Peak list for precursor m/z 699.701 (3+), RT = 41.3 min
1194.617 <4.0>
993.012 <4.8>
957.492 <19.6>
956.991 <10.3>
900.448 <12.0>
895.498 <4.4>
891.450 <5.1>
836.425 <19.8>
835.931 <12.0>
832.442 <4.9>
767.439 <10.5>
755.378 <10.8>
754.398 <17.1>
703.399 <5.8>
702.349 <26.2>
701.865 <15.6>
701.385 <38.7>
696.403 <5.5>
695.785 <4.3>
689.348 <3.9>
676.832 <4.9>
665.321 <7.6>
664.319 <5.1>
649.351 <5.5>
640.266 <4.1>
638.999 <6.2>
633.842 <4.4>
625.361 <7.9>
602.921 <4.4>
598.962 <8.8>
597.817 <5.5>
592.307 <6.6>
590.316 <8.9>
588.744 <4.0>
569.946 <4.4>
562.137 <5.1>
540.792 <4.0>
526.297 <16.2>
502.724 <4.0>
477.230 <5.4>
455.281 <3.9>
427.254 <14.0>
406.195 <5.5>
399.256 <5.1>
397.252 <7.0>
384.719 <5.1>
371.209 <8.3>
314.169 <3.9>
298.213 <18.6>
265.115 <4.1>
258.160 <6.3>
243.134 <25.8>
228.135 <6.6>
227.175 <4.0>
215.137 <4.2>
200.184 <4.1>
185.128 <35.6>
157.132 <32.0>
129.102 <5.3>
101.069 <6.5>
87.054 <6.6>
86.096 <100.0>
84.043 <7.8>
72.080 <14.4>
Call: LALEYLEANGQQAAVEHLK (almost certain)
Mods: none
Molecular formula: C93H149N25O30
Monoisotopic mass: 2096.0902 Da
Explained intensity: 68%
Stretches of unproven order: L1-A2, G10-Q11, H17-K19
Peak assignments:
86.096  imm L/I
185.128  b2+
157.132  a2+
243.134  internal LE
836.425  y15++ isotope
957.492  y17++ isotope
298.213  b3+
754.398  y14++
526.297  y4+
72.080  imm V
427.254  b4+
835.931  y15++
900.448  y16++
767.439  y7+
956.991  y17++
590.316  b5+
625.361  y5+
84.043  imm E-H2O
397.252  y3+
87.054  imm N
703.399  b6+
696.403  y6+
406.195  internal LEY
597.817  y11++
477.230  internal ALEY
129.102  y1-H2O+
399.256  a4+
891.450  y16-H2O++
832.442  b7+
895.498  y8+
215.137  internal LE-CO
540.792  y10++
1194.617  y11+
314.169  internal ALE
689.348  y13-NH3++

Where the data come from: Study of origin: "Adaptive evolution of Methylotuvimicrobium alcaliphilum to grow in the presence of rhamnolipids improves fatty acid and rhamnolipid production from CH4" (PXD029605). Source organism: Methylotuvimicrobium alcaliphilum 20Z. Sample conditions: material: cells; medium: Pi medium with methane. The protein sample was treated with trypsin for digestion. The instrument in this experiment was 6550 iFunnel Q-TOF LC/MS.